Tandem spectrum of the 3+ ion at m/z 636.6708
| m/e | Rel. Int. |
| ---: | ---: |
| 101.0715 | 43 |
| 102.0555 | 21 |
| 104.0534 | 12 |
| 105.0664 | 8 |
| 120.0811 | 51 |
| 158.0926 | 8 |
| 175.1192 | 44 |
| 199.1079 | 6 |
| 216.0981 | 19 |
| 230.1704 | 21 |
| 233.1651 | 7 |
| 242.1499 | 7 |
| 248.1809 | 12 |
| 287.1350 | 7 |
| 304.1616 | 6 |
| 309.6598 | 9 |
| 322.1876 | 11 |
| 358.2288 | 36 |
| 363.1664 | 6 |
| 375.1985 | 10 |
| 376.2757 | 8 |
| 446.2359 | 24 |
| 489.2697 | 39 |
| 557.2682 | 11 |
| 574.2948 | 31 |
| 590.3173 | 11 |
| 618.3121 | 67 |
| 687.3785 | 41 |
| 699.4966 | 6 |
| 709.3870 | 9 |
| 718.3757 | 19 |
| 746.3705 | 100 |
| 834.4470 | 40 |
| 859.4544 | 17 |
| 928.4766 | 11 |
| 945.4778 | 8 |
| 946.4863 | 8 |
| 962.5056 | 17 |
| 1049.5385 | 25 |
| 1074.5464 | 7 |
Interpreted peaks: 101.0715 is Imm-Q, 102.0555 is Imm-E, 104.0534 is Imm-M, 120.0811 is Imm-F, 158.0926 is y1-NH3, 175.1192 is y1, 216.0981 is SQ internal, 230.1704 is tag ion, 242.1499 is QI internal, 287.1350 is y2-NH3, 304.1616 is y2, 358.2288 is b1, 363.1664 is SQF internal, 375.1985 is y3, 446.2359 is y4, 489.2697 is b2, 557.2682 is y5-NH3, 574.2948 is y5, 590.3173 is a3, 618.3121 is b3, 687.3785 is y6, 718.3757 is a4, 746.3705 is b4, 834.4470 is y7, 859.4544 is b5, 928.4766 is b6-H2O, 945.4778 is y8-NH3, 946.4863 is b6, 962.5056 is y8, 1049.5385 is y9, 1074.5464 is b7
Peptide call: (tmt)-QMEQISQFLQAAER
Match confidence: 99%
PTMs: a TMT 6/10/11-plex tag on the N-terminus; Precursor error: +6.9 ppm; Backbone bonds with an ion: 13 of 13; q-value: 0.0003; Precursor neutral mass: 1906.991 Da; Order taken from the database: none

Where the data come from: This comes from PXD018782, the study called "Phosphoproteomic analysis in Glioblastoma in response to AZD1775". The biological source of the sample is Homo sapiens. Peptides were generated by digestion with trypsin. Fragmentation was done with HCD.